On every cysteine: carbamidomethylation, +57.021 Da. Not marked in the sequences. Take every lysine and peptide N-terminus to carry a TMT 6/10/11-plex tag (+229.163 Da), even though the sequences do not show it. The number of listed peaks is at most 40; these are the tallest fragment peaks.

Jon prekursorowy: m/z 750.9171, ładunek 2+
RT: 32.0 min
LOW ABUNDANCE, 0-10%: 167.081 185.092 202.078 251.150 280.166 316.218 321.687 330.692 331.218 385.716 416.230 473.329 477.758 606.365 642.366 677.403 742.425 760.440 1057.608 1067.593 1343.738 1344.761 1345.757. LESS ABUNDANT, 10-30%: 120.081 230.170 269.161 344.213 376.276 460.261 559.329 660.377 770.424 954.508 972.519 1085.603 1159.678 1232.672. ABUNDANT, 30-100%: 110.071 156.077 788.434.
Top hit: TEVTQPSIFIH
Confidence: 0.99
Next best: n/a
PTMs: only the fixed ones
Elemental formula: C66[13C]4H110N15[15N]O20
Theoretical neutral mass: 1499.8187 Da
Bond coverage: 9 of 10
Neutral mass: 1499.820 Da
Stretches of unproven order: P6-S7
Fragment annotation: 110.07 -> immonium H, 120.08 -> immonium F, 156.08 -> y1, 167.08 -> int. PS-18, 185.09 -> int. PS, 230.17 -> whole tag, 251.15 -> y2-18, 269.16 -> y2, 331.22 -> b1, 416.23 -> y3, 460.26 -> b2, 559.33 -> b3, 642.37 -> b4-18, 660.38 -> b4, 760.44 -> a5, 770.42 -> b5-18, 788.43 -> b5, 954.51 -> b7-18, 972.52 -> b7, 1057.61 -> a8, 1067.59 -> b8-18, 1085.60 -> b8, 1232.67 -> b9, 1345.76 -> b10

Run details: The biological material was derived from Chryseobacterium sp. P567. Sample conditions: strain: WX1; material: cells; time: 24 h; medium: doxycycline degradation medium. enzyme=trypsin. Note that the data were acquired on Orbitrap Exploris 480 with HCD fragmentation.